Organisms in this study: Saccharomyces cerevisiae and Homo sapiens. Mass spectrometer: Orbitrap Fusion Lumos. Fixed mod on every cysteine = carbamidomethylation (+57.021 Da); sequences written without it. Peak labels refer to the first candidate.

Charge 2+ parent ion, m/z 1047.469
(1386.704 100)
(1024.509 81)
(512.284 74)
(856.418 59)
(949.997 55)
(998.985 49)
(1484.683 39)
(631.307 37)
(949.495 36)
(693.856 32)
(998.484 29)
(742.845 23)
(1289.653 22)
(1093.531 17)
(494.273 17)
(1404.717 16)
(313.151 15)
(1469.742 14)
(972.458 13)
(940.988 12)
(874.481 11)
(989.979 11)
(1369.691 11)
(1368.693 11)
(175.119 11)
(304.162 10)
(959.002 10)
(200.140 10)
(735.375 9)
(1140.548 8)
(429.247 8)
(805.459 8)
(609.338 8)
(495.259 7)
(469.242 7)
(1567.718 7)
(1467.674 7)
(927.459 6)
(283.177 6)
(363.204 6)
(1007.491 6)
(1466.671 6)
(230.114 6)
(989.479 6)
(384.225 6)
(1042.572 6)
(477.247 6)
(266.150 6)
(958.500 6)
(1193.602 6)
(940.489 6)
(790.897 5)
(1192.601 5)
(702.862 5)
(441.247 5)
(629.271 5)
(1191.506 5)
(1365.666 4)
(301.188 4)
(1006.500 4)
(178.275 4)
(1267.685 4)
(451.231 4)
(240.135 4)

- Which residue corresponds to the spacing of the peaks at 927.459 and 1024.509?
  The difference is 97.050, which corresponds to proline (P), residue mass 97.053.

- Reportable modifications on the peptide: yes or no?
  Modified: yes (phosphorylation on T5 and phosphorylation on S9).

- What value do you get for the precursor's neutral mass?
  By the relation M = (m/z − 1.00728) × 2, M is 2092.923 Da.

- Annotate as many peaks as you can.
  y1 +R at 175.12, y2 +E at 304.16, y5 +PTE at 631.31, y7 +PQ at 856.42, y8 +A at 927.46, y9 +P at 1024.51, y10 +S(+79.97) at 1191.51, y13 +PPV at 1484.68, y13++ at 742.85, b2 +AK at 200.14, b3 +T at 301.19, b4 +Q at 429.25, y9-H2O at 1006.50, y9-NH3 at 1007.49, y10-H3PO4 at 1093.53, y11-H3PO4 at 1192.60, y12-H3PO4 at 1289.65, y13-H3PO4 at 1386.70, y13-H2O at 1466.67, y13-H3PO4++ at 693.86, y14-H3PO4 at 1567.72, b3-H2O at 283.18, b5-H3PO4 at 512.28, b6-H3PO4 at 609.34, b8-H3PO4 at 805.46, b9-H3PO4 at 972.46, b11-H3PO4 at 1140.55, b13-H3PO4 at 1365.67, precursor-H3PO4++ at 998.48, int. TQ at 230.11, int. PAP at 266.15, int. PPVS(+79.97)PA at 629.27, precursor-H3PO4++ isotope at 998.99, y11-H3PO4 isotope at 1193.60, y13-H2O isotope at 1467.67

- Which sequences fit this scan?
  AKTQT(+79.97)PPVS(+79.97)PAPQPTEER
Probability correct: 99%

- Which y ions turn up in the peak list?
  y1, y2, y5, y7, y8, y9, y10 and y13.

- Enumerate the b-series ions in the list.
  b2, b3 and b4.

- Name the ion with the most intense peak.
  Ion: y13-H3PO4. m/z: 1386.704. Corresponds to the last 13 residues (PPVSPAPQPTEER), charge 1+ after loss of phosphoric acid.